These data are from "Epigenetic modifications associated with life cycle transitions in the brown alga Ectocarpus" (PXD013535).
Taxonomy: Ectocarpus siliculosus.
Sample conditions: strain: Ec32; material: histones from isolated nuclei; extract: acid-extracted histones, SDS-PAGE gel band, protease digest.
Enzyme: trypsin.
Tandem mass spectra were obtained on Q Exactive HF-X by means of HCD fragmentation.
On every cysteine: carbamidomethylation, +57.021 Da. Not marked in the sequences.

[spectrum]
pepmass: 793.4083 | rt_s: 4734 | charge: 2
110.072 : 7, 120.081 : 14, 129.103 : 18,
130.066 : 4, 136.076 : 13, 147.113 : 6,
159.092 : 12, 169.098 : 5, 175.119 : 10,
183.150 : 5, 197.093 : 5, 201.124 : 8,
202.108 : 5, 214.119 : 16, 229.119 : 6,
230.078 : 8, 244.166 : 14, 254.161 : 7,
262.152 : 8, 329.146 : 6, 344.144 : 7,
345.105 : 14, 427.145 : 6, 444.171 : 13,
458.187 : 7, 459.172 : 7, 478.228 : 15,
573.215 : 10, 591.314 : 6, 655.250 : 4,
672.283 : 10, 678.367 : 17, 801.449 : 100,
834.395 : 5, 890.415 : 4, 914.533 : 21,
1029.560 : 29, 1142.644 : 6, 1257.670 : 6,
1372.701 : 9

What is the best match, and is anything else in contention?
VNDDLDIPLLSESR (almost certain)

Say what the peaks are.
175.119 -> y1 | 262.152 -> y2 | 478.228 -> y4 | 591.314 -> y5 | 801.449 -> y7 | 914.533 -> y8 | 1029.560 -> y9 | 1142.644 -> y10 | 1257.670 -> y11 | 1372.701 -> y12 | 214.119 -> b2 | 329.146 -> b3 | 444.171 -> b4 | 672.283 -> b6 | 197.093 -> b2-NH3 | 427.145 -> b4-NH3 | 201.124 -> LS internal | 229.119 -> DL internal | 230.078 -> ND internal | 344.144 -> DDL internal | 345.105 -> NDD internal | 458.187 -> NDDL internal | 459.172 -> DDLD internal

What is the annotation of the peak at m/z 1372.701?
The ion at m/z 1372.701 is y12, corresponding to the last 12 residues (DDLDIPLLSESR), charge 1+.

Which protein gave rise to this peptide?
Uncharacterized protein (Esi_0083_0067, D7G7I4), residues 14 to 27.

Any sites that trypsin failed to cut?
No.

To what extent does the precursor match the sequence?
m/z (calc) = 793.4070; error = +1.6 ppm.